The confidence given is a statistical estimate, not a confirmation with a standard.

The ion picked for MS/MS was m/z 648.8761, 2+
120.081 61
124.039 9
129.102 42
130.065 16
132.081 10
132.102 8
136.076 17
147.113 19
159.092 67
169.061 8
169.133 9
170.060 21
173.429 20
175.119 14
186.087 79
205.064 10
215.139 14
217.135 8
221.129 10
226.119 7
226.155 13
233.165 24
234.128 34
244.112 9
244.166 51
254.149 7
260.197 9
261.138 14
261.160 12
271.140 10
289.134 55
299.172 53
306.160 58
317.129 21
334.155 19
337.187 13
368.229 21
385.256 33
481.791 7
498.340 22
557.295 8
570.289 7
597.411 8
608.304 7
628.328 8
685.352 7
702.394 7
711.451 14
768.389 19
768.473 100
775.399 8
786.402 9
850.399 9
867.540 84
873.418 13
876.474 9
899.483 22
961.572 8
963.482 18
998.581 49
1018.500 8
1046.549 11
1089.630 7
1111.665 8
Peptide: ANLMVGNVLPLR
Confidence in the match: near certain, 99%
Modified residues: none; Formula: C57H101N17O15S; Theoretical neutral mass: 1295.7384 Da; Intensity explained: 36%; Cleavages seen: 9 of 11; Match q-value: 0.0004; Neutral mass: 1295.738 Da; Order not fixed by the main ion series: A1-N2, P10-L11
Ions assigned: b2-NH3 at 169.061 | y1 at 175.119 | b2 at 186.087 | int VGN at 271.140 | b3 at 299.172 | y3-NH3 at 368.229 | y3 at 385.256 | y4 at 498.340 | y5 at 597.411 | y6 at 711.451 | y7 at 768.473 | y8 at 867.540 | y9 at 998.581 | y10 at 1111.665

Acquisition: Digestion: trypsin. Instrument: Orbitrap Fusion (fragmentation by HCD).